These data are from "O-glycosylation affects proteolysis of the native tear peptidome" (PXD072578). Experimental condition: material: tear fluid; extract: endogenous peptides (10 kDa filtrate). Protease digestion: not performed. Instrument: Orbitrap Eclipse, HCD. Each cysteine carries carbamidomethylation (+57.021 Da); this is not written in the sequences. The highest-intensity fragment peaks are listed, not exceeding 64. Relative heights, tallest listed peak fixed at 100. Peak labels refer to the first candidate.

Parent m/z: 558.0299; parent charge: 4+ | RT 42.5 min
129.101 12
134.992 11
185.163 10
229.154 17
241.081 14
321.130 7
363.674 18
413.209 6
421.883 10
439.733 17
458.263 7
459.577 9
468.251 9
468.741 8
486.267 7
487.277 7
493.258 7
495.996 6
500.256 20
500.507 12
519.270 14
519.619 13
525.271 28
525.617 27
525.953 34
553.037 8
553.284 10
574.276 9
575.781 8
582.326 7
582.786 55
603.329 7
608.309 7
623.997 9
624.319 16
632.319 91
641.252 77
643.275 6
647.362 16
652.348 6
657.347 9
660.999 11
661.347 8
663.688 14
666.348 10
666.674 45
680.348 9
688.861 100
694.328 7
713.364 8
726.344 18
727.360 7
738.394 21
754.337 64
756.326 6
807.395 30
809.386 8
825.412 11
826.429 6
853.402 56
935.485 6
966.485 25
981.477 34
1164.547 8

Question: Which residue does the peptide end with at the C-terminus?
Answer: That is leucine or isoleucine (L/I).

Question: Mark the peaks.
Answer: 241.081 b2, 321.130 b5 2+, 421.883 y10 3+, 459.577 y11 3+, 468.251 y7 2+, 519.270 y4, 525.271 y8 2+, 574.276 y9-NH3 2+, 582.326 y14 3+, 582.786 y9 2+, 632.319 y10 2+, 641.252 b5, 647.362 y5, 663.688 y16 3+, 680.348 y11-NH3 2+, 688.861 y11 2+, 726.344 a6, 738.394 y12 2+, 754.337 b6, 807.395 y6, 825.412 a7, 853.402 b7, 935.485 y7, 966.485 b8, 1164.547 y9

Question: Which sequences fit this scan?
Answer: (-17.03)-QEDERIVLVDNKCKCARI [99%]

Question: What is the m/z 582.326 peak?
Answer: m/z 582.326 is due to y14 3+, that is, the last 14 residues (RIVLVDNKCKCARI), charge 3+.

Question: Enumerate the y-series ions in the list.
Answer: y4, y5, y6, y7, y8, y9, y10, y11, y12, y14 and y16.

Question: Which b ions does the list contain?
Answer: b2, b5, b6, b7 and b8.